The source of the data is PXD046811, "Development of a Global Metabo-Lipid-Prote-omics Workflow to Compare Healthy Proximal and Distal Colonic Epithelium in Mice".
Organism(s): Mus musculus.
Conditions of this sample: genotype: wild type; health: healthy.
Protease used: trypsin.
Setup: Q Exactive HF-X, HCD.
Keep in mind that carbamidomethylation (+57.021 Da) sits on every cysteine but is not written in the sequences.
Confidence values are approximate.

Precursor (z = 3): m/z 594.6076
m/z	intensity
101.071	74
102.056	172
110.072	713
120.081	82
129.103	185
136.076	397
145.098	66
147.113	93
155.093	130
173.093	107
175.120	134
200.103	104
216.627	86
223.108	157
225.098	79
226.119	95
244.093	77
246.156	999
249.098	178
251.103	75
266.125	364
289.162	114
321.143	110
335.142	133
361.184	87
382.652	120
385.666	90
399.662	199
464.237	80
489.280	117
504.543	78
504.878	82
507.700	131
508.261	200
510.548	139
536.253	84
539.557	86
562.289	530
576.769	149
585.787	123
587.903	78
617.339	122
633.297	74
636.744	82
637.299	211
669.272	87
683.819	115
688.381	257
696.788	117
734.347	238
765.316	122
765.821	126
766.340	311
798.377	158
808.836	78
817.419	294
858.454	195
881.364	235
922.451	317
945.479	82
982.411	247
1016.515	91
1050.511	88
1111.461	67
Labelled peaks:
136.076 → Y immonium
734.347 → y12++
102.056 → E immonium
798.377 → y14++
175.120 → y1
683.819 → y11++
244.093 → b3
633.297 → y10++
101.071 → Q immonium
Interpretation: ADGATTYEENRAEAQR
Chance of being right: 90%
Other contenders: -
Matched intensity: 13%
Bonds covered: 6 of 15
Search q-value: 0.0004
Probably co-isolated: ATAQEAQSLGGR/2 at m/z 594.80, with b2 173.093, y3 289.162, y5 489.280, y6 617.339, y8 817.419, y9 945.479, y10 1016.515